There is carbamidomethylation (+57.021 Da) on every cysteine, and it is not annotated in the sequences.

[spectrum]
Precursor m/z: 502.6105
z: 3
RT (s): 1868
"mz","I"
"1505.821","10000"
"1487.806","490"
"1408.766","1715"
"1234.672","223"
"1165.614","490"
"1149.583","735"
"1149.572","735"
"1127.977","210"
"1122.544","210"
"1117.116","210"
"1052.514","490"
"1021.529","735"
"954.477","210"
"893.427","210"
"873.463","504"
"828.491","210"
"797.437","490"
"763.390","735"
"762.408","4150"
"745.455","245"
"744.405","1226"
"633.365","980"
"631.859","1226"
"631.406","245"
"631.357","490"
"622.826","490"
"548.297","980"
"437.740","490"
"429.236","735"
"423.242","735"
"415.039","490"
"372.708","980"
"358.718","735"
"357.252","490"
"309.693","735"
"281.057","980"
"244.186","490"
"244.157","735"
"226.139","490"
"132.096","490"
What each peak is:
* 1505.821 = parent
* 762.408 = y6
* 1408.766 = y11
* 744.405 = b6
* 372.708 = b6²⁺
* 548.297 = b4
* 633.365 = y5
* 1149.572 = b9
* 873.463 = b7
* 357.252 = y3
* 622.826 = b10-H2O²⁺
* 631.357 = y10²⁺
Proposed sequence: PFRFPVEFELPK
Conf.: very strong, 99%
Could also be: none in contention
Modifications: none
Mass error: +1.2 ppm
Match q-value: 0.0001

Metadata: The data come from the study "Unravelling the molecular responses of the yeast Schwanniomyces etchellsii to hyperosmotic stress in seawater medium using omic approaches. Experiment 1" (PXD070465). Schwanniomyces etchellsii was grown in freshwater-based (YPD) or seawater-based (SW-YPD) medium and sampled at different growth stages. Proteomes were compared to find molecular features behind its halotolerance. Sample details: organism: Schwanniomyces etchellsii; strain: CECT 11406; material: yeast cells. Digestion protease: trypsin. Instrument = TripleTOF 6600+.